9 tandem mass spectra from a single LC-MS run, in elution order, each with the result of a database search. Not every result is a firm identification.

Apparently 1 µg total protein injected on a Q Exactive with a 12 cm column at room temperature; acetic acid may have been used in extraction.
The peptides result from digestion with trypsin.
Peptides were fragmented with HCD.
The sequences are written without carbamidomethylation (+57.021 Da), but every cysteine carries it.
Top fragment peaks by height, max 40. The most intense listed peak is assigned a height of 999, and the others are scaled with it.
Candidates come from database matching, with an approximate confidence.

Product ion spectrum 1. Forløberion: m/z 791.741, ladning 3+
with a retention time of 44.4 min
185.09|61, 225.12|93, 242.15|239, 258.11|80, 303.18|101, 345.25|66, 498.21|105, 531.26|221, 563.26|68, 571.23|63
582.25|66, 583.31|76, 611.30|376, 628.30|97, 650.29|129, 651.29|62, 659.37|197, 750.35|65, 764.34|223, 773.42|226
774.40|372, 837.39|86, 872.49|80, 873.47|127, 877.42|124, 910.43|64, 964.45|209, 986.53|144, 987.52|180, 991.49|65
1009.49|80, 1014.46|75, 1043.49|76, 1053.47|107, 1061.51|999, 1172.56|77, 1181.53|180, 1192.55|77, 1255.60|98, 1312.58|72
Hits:
1) LQESEVHSVYTLNVN(+0.98)GQEVVK 55%
2) LQESEVHSVYTLNVNGQEVVK selected as M+1 20%
3) LQESEVHSVYTLN(+0.98)VNGQEVVK 10%
Identified fragments (first sequence):
185.09|61 [?], 225.12|93 [b2-NH3], 242.15|239 [b2], 258.11|80 [?], 303.18|101 [?], 345.25|66 [y3], 498.21|105 [?], 531.26|221 [?], 563.26|68 [?], 571.23|63 [?]
582.25|66 [?], 583.31|76 [?], 611.30|376 [?], 628.30|97 [b11-H2O(2+)], 650.29|129 [?], 651.29|62 [?], 659.37|197 [y6], 750.35|65 [?], 764.34|223 [?], 773.42|226 [?]
774.40|372 [y7], 837.39|86 [?], 872.49|80 [?], 873.47|127 [y8], 877.42|124 [b16-H2O(2+)], 910.43|64 [b8], 964.45|209 [?], 986.53|144 [?], 987.52|180 [y9], 991.49|65 [b9-H2O]
1009.49|80 [b9], 1014.46|75 [?], 1043.49|76 [?], 1053.47|107 [?], 1061.51|999 [?], 1172.56|77 [b10], 1181.53|180 [?], 1192.55|77 [?], 1255.60|98 [b11-H2O], 1312.58|72 [?]

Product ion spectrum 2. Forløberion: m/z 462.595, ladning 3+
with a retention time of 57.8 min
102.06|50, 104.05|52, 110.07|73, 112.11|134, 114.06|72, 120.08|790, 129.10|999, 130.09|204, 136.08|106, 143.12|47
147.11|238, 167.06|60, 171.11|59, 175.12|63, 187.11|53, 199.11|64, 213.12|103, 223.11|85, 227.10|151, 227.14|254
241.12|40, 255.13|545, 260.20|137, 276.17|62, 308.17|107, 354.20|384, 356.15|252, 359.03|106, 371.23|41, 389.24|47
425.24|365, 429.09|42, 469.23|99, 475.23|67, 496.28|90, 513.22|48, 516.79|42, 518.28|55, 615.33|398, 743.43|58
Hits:
1) (+26.02)-LDVAAFKPEELK 90%
Calculated mass: 1384.7602 Da
Share of listed intensity explained: 85%
Bonds covered: 10 of 11
Identified fragments:
102.06|50 [E immonium], 104.05|52 [?], 110.07|73 [?], 112.11|134 [a1], 114.06|72 [?], 120.08|790 [F immonium], 129.10|999 [y1-H2O], 130.09|204 [y1-NH3], 136.08|106 [?], 143.12|47 [int. VA-CO]
147.11|238 [y1], 167.06|60 [?], 171.11|59 [int. VA], 175.12|63 [?], 187.11|53 [?], 199.11|64 [int. PE-CO], 213.12|103 [?], 223.11|85 [?], 227.10|151 [int. PE], 227.14|254 [a2]
241.12|40 [?], 255.13|545 [b2], 260.20|137 [y2], 276.17|62 [int. FK], 308.17|107 [y5(2+)], 354.20|384 [b3], 356.15|252 [int. PEE], 359.03|106 [?], 371.23|41 [y3-H2O], 389.24|47 [y3]
425.24|365 [b4], 429.09|42 [?], 469.23|99 [int. PEEL], 475.23|67 [?], 496.28|90 [b5], 513.22|48 [?], 516.79|42 [y9(2+)], 518.28|55 [y4], 615.33|398 [y5], 743.43|58 [y6]

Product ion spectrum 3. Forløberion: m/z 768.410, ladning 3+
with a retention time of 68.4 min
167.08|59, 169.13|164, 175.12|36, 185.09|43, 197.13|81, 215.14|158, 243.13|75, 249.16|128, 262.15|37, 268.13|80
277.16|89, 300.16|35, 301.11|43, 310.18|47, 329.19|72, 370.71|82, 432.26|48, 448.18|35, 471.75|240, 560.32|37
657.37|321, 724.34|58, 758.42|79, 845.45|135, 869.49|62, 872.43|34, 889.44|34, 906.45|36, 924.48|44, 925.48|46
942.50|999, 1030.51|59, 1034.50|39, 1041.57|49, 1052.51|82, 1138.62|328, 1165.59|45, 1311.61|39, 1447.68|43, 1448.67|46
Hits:
1) YLFN(+0.98)GQLSAGLPVPSTPQGISR 90%
2) YLFNGQ(+0.98)LSAGLPVPSTPQGISR 5%
Calculated mass: 2302.1957 Da
Share of listed intensity explained: 82%
Bonds covered: 13 of 21
Identified fragments (first sequence):
167.08|59 [int. PS-H2O], 169.13|164 [int. PV-CO], 175.12|36 [y1], 185.09|43 [int. PS], 197.13|81 [int. PV], 215.14|158 [?], 243.13|75 [?], 249.16|128 [a2], 262.15|37 [y2], 268.13|80 [?]
277.16|89 [b2], 300.16|35 [?], 301.11|43 [int. N(+0.98)GQ], 310.18|47 [?], 329.19|72 [y6(2+)], 370.71|82 [y7-H2O(2+)], 432.26|48 [y4], 448.18|35 [int. FN(+0.98)GQ], 471.75|240 [y9(2+)], 560.32|37 [y5]
657.37|321 [y6], 724.34|58 [b6], 758.42|79 [y7], 845.45|135 [y8], 869.49|62 [?], 872.43|34 [?], 889.44|34 [?], 906.45|36 [?], 924.48|44 [y9-H2O], 925.48|46 [y9-NH3]
942.50|999 [y9], 1030.51|59 [?], 1034.50|39 [b10-H2O], 1041.57|49 [y10], 1052.51|82 [b10], 1138.62|328 [y11], 1165.59|45 [b11], 1311.61|39 [?], 1447.68|43 [?], 1448.67|46 [?]

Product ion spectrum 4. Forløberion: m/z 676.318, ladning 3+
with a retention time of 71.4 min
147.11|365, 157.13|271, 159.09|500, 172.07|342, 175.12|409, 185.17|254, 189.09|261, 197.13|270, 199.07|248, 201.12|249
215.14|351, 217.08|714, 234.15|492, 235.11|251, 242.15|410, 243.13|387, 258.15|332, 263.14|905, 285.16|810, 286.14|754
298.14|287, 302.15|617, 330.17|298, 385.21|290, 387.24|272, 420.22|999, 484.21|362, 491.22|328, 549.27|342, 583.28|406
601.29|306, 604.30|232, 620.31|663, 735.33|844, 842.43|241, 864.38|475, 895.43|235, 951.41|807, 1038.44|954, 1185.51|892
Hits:
1) N(+0.98)GLVSEIQFSSEDAEWSK 80%
Identified fragments:
147.11|365 [y1], 157.13|271 [?], 159.09|500 [W immonium], 172.07|342 [?], 175.12|409 [?], 185.17|254 [?], 189.09|261 [int. SE-CO], 197.13|270 [?], 199.07|248 [int. SE-H2O], 201.12|249 [?]
215.14|351 [int. EI-CO], 217.08|714 [int. SE], 234.15|492 [y2], 235.11|251 [int. FS], 242.15|410 [int. IQ], 243.13|387 [int. EI], 258.15|332 [a3], 263.14|905 [?], 285.16|810 [?], 286.14|754 [b3]
298.14|287 [?], 302.15|617 [?], 330.17|298 [int. SEI], 385.21|290 [b4], 387.24|272 [?], 420.22|999 [y3], 484.21|362 [?], 491.22|328 [?], 549.27|342 [y4], 583.28|406 [b6-H2O]
601.29|306 [?], 604.30|232 [?], 620.31|663 [y5], 735.33|844 [y6], 842.43|241 [b8], 864.38|475 [y7], 895.43|235 [?], 951.41|807 [y8], 1038.44|954 [y9], 1185.51|892 [y10]

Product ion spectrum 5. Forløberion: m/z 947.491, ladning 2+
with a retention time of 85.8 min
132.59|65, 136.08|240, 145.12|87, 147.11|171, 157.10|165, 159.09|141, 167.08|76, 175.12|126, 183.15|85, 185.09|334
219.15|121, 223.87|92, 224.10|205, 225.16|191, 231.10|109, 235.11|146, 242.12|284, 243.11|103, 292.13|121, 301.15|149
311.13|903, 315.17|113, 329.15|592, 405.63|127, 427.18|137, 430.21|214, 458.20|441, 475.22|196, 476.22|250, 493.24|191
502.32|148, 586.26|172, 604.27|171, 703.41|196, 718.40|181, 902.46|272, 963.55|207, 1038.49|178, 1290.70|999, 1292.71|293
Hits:
1) (+26.02)-ASGSFQPTEFLSNLLEK 90%
Calculated mass: 1892.9520 Da
Share of listed intensity explained: 68%
Bonds covered: 9 of 16
Identified fragments:
132.59|65 [?], 136.08|240 [?], 145.12|87 [?], 147.11|171 [y1], 157.10|165 [a2], 159.09|141 [?], 167.08|76 [b2-H2O], 175.12|126 [?], 183.15|85 [?], 185.09|334 [b2]
219.15|121 [?], 223.87|92 [?], 224.10|205 [b3-H2O], 225.16|191 [?], 231.10|109 [int. TE], 235.11|146 [int. SF], 242.12|284 [b3], 243.11|103 [?], 292.13|121 [int. GSF], 301.15|149 [a4]
311.13|903 [b4-H2O], 315.17|113 [int. LSN], 329.15|592 [b4], 405.63|127 [?], 427.18|137 [?], 430.21|214 [?], 458.20|441 [b5-H2O], 475.22|196 [int. PTEF], 476.22|250 [b5], 493.24|191 [?]
502.32|148 [y4], 586.26|172 [b6-H2O], 604.27|171 [b6], 703.41|196 [y6], 718.40|181 [?], 902.46|272 [?], 963.55|207 [y8], 1038.49|178 [?], 1290.70|999 [y11], 1292.71|293 [?]

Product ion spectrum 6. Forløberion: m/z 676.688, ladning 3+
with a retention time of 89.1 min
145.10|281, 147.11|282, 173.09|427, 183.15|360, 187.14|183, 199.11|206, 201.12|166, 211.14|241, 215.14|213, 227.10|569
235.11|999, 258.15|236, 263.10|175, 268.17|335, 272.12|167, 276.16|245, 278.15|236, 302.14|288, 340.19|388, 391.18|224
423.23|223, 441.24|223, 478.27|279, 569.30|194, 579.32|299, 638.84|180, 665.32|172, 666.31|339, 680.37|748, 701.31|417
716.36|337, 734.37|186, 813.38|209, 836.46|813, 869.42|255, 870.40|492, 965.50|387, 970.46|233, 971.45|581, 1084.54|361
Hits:
1) ATITAEFPILTGFFQN(+0.98)EK 98%
Calculated mass: 2027.0252 Da
Share of listed intensity explained: 40%
Bonds covered: 10 of 17
Identified fragments:
145.10|281 [a2], 147.11|282 [y1], 173.09|427 [b2], 183.15|360 [?], 187.14|183 [?], 199.11|206 [?], 201.12|166 [?], 211.14|241 [?], 215.14|213 [?], 227.10|569 [?]
235.11|999 [?], 258.15|236 [y2-H2O], 263.10|175 [?], 268.17|335 [b3-H2O], 272.12|167 [?], 276.16|245 [y2], 278.15|236 [?], 302.14|288 [int. TAE], 340.19|388 [?], 391.18|224 [y3]
423.23|223 [?], 441.24|223 [?], 478.27|279 [?], 569.30|194 [b6-H2O], 579.32|299 [?], 638.84|180 [y11-H2O(2+)], 665.32|172 [?], 666.31|339 [y5], 680.37|748 [?], 701.31|417 [?]
716.36|337 [b7-H2O], 734.37|186 [b7], 813.38|209 [y6], 836.46|813 [?], 869.42|255 [?], 870.40|492 [y7], 965.50|387 [?], 970.46|233 [?], 971.45|581 [y8], 1084.54|361 [y9]

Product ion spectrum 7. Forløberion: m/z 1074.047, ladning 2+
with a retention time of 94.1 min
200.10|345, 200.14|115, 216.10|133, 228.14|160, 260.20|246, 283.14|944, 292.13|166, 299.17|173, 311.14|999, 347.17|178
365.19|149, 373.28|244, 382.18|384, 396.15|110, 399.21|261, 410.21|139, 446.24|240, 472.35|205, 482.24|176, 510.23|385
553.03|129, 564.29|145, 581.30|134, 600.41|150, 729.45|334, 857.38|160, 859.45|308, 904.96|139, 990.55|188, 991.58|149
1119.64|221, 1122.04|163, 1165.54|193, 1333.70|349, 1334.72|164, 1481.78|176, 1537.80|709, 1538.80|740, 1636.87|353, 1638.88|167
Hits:
1) YFAQVGFSQQ(+0.98)NFEQVILK 45%
2) YFAQVGFSQ(+0.98)QNFEQVILK 30%
3) YFAQVGFSQQNFEQVILK selected as M+1 15%
4) YFAQVGFSQQN(+0.98)FEQVILK 10%
Identified fragments (first sequence):
200.10|345 [int. AQ], 200.14|115 [int. QV-CO], 216.10|133 [int. SQ], 228.14|160 [int. QV], 260.20|246 [y2], 283.14|944 [a2], 292.13|166 [int. GFS], 299.17|173 [int. AQV], 311.14|999 [b2], 347.17|178 [int. FAQ]
365.19|149 [?], 373.28|244 [y3], 382.18|384 [b3], 396.15|110 [?], 399.21|261 [?], 410.21|139 [?], 446.24|240 [int. FAQV], 472.35|205 [y4], 482.24|176 [?], 510.23|385 [b4]
553.03|129 [?], 564.29|145 [?], 581.30|134 [?], 600.41|150 [y5], 729.45|334 [y6], 857.38|160 [?], 859.45|308 [?], 904.96|139 [?], 990.55|188 [y8], 991.58|149 [?]
1119.64|221 [?], 1122.04|163 [?], 1165.54|193 [?], 1333.70|349 [?], 1334.72|164 [y11], 1481.78|176 [y12], 1537.80|709 [?], 1538.80|740 [y13], 1636.87|353 [?], 1638.88|167 [?]

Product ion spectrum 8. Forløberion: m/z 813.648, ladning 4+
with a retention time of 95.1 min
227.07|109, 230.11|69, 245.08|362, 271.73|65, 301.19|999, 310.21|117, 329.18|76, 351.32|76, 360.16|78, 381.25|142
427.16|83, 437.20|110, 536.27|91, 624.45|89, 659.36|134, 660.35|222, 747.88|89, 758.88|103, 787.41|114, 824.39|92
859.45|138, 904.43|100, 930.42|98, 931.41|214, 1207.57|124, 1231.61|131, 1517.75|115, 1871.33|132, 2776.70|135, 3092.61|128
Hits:
1) EDLPVLAIDSFQHMYLFPDMTQMNIPGK selected as M+1 60%
Identified fragments:
227.07|109 [b2-H2O], 230.11|69 [int. TQ], 245.08|362 [b2], 271.73|65 [?], 301.19|999 [y3], 310.21|117 [int. LPV], 329.18|76 [?], 351.32|76 [?], 360.16|78 [int. FPD], 381.25|142 [int. PVLA]
427.16|83 [?], 437.20|110 [b4-H2O], 536.27|91 [b5-H2O], 624.45|89 [?], 659.36|134 [y6], 660.35|222 [?], 747.88|89 [?], 758.88|103 [?], 787.41|114 [y7], 824.39|92 [?]
859.45|138 [?], 904.43|100 [?], 930.42|98 [?], 931.41|214 [?], 1207.57|124 [?], 1231.61|131 [?], 1517.75|115 [?], 1871.33|132 [?], 2776.70|135 [?], 3092.61|128 [?]

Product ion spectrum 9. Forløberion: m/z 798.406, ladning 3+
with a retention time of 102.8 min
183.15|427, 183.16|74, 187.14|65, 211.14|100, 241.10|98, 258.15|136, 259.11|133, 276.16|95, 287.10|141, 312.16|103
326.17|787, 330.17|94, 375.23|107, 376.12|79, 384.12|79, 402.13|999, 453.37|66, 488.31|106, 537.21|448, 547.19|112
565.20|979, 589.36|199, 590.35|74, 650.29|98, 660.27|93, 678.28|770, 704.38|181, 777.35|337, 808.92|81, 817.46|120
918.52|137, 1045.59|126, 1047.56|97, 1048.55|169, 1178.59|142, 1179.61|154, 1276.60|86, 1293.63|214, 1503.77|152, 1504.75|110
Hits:
1) (+26.02)-EMDYIVLPIDMETIDTLVEK 90%
Calculated mass: 2392.1794 Da
Share of listed intensity explained: 84%
Bonds covered: 16 of 19
Identified fragments:
183.15|427 [int. LP-CO], 183.16|74 [?], 187.14|65 [?], 211.14|100 [int. LP], 241.10|98 [?], 258.15|136 [y2-H2O], 259.11|133 [a2], 276.16|95 [y2], 287.10|141 [b2], 312.16|103 [int. TID-H2O]
326.17|787 [int. PID], 330.17|94 [int. TID], 375.23|107 [y3], 376.12|79 [int. DME], 384.12|79 [b3-H2O], 402.13|999 [b3], 453.37|66 [?], 488.31|106 [y4], 537.21|448 [?], 547.19|112 [b4-H2O]
565.20|979 [b4], 589.36|199 [y5], 590.35|74 [?], 650.29|98 [a5], 660.27|93 [b5-H2O], 678.28|770 [b5], 704.38|181 [y6], 777.35|337 [b6], 808.92|81 [y14(2+)], 817.46|120 [y7]
918.52|137 [y8], 1045.59|126 [?], 1047.56|97 [y9], 1048.55|169 [?], 1178.59|142 [y10], 1179.61|154 [?], 1276.60|86 [y11-NH3], 1293.63|214 [y11], 1503.77|152 [y13], 1504.75|110 [?]